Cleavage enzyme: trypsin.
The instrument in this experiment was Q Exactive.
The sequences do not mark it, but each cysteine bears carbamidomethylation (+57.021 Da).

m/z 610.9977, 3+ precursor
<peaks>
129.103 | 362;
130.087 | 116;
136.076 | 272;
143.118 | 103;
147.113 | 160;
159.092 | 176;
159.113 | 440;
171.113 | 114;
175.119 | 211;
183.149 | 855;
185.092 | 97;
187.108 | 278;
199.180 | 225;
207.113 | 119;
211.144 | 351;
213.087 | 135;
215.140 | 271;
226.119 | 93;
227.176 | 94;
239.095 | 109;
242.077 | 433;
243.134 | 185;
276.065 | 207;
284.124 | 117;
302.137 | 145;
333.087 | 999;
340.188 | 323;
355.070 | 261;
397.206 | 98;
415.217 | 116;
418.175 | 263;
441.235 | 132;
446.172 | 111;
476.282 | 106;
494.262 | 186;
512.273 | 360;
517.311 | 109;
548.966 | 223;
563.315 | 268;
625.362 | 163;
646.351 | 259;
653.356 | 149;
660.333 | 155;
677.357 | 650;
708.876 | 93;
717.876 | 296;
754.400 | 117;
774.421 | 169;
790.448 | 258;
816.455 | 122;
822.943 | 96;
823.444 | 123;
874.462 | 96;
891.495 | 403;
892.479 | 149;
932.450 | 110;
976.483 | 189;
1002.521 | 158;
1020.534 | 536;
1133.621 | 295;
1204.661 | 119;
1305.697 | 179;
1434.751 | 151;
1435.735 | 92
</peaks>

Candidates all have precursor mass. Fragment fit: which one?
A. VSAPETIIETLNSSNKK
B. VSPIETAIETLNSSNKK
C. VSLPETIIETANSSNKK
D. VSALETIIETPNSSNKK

VSPIETAIETLNSSNKK (B).

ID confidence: 99%
Matched peaks: 129.103: y1-18, 130.087: y1-17, 147.113: y1, 159.113: a2, 187.108: b2, 284.124: internal-ETA-18, 302.137: internal-ETA, 340.188: internal-PIE, 415.217: internal-IETA, 441.235: internal-PIET, 476.282: y4, 512.273: internal-PIETA, 548.966: y15^3, 563.315: y5, 653.356: y12^2, 660.333: y6-17, 677.357: y6, 708.876: y13-18^2, 717.876: y13^2, 774.421: y14^2, 790.448: y7, 822.943: y15^2, 823.444: y15^2 isotope, 874.462: y8-17, 891.495: y8, 1002.521: y9-18, 1020.534: y9, 1133.621: y10, 1204.661: y11, 1305.697: y12, 1434.751: y13